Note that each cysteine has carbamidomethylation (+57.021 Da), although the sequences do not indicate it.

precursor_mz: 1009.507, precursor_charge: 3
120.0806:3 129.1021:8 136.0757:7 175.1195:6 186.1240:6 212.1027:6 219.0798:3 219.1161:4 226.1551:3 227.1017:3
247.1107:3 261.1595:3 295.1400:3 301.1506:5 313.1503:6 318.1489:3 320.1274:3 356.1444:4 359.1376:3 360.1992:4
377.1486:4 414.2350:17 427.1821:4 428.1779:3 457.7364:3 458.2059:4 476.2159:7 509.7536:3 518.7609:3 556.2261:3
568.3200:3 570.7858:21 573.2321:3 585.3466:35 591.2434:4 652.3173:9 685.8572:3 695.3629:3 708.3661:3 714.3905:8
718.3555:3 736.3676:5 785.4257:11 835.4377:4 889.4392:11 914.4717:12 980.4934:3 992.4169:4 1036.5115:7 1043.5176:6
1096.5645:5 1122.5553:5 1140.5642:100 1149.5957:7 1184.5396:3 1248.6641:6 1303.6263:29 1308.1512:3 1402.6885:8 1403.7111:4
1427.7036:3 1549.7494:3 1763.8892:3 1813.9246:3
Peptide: LGKDPNTYFIVGTAM(+15.99)VYPEEAEPKQGR (almost certain)
PTMs: oxidation on M15 | Molecular formula: C135H208N34O43S | Calculated monoisotopic mass: 3025.4855 Da | Cleavages seen: 15 of 26 | Observed mass: 3025.499 Da | Stretches of unproven order: L1-D4, P5-Y8, G12-M15, P23-K24, Q25-G26
Fragment matches: {"y1": 175.1195, "y3": 360.1992, "y5": 585.3466, "y6": 714.3905, "y7": 785.4257, "y8": 914.4717, "y8++": 457.7364, "y9": 1043.5176, "y10": 1140.5642, "y10++": 570.7858, "y11": 1303.6263, "y11++": 652.3173, "y12": 1402.6885, "b4": 414.2350, "b8": 889.4392, "b9": 1036.5115, "b9++": 518.7609, "b10": 1149.5957, "b11": 1248.6641, "y5-NH3": 568.3200, "y10-H2O": 1122.5553, "b7-H2O": 708.3661, "b9-H2O++": 509.7536, "b13-NH3++": 695.3629, "internal GK": 186.1240, "internal PN": 212.1027, "internal AM(+15.99)": 219.0798, "internal M(+15.99)V-CO": 219.1161, "internal PK": 226.1551, "internal PE": 227.1017, "internal M(+15.99)V": 247.1107, "internal FI": 261.1595, "internal PNT-H2O": 295.1400, "internal GKD": 301.1506, "internal PNT": 313.1503, "internal AM(+15.99)V": 318.1489, "internal TAM(+15.99)": 320.1274, "internal PEE": 356.1444, "internal GTAM(+15.99)": 377.1486, "internal PEEA": 427.1821, "internal DPNT": 428.1779, "internal PNTY": 476.2159, "internal PEEAE": 556.2261, "internal PNTYFI": 736.3676, "immonium F": 120.0806, "immonium Y": 136.0757}

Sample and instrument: The specimen is from Homo sapiens. Peptides were produced with trypsin as the protease. Fragmented using HCD.